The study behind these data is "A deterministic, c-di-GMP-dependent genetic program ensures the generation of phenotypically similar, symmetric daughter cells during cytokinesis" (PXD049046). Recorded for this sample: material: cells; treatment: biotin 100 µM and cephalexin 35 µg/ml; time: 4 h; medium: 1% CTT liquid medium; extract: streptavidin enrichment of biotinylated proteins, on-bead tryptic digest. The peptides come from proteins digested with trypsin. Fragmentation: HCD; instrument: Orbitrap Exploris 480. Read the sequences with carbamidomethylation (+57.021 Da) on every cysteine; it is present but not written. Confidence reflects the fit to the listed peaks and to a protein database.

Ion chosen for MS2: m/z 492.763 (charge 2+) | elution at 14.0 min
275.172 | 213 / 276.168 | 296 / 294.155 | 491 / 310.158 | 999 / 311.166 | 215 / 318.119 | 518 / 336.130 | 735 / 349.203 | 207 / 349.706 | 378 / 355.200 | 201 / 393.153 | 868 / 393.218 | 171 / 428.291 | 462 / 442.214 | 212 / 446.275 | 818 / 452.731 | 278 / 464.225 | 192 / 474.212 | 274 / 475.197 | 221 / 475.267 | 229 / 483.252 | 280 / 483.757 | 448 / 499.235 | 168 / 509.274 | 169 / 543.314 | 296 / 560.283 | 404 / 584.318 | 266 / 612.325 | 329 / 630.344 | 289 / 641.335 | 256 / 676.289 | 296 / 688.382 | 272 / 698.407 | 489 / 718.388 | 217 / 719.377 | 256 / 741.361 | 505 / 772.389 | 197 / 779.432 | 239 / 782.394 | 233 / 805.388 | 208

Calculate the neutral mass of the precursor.
983.511 Da, from (m/z − 1.00728) × 2.

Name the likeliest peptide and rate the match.
K[Biotin]SGIEPK
Match probability: 90%

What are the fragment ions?
y3-H2O 355.200, b2 442.214, p-H2O++ 483.757, b3 499.235, y5 543.314, b4 612.325, y6 630.344, b5 741.361

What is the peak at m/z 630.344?
The ion at m/z 630.344 is y6, corresponding to the last 6 residues (SGIEPK), charge 1+.